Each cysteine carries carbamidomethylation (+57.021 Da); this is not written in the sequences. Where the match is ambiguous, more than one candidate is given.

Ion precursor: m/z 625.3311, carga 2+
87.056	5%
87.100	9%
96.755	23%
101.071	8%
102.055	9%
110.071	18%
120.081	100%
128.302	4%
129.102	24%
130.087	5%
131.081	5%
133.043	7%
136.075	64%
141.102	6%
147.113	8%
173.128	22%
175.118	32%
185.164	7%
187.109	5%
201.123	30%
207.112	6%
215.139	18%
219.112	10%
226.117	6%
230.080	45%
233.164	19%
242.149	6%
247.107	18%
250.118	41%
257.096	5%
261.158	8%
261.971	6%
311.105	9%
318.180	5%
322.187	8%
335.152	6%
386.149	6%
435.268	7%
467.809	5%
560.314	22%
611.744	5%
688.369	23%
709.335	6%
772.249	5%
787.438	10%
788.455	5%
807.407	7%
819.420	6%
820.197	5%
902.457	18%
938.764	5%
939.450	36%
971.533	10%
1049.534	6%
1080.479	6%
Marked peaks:
  175.118 y1 +R
  560.314 y5
  688.369 y6 +Q
  787.438 y7 +V
  902.457 y8 +D
  1049.534 y9 +F
  201.123 b2 +LS
  173.128 a2
  101.071 Imm-Q
  120.081 Imm-F
Best match: LSFDVQGSLQR
Match confidence: 99%
Other contenders: none
Elemental formula: C54H88N16O18 | Calculated monoisotopic mass: 1248.6463 Da | Intensity explained: 34% | Bond coverage: 6 of 10 | Protein match: Transaldolase (TRIADDRAFT_38460, B3SBL6) | Location: 101-111

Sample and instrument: Taxon: Trichoplax sp. H2. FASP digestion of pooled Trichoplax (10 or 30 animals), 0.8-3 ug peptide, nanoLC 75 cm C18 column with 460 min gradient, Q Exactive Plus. Experimental condition: material: whole animals. Digestion of the proteins employed trypsin. Fragment ions were generated by HCD.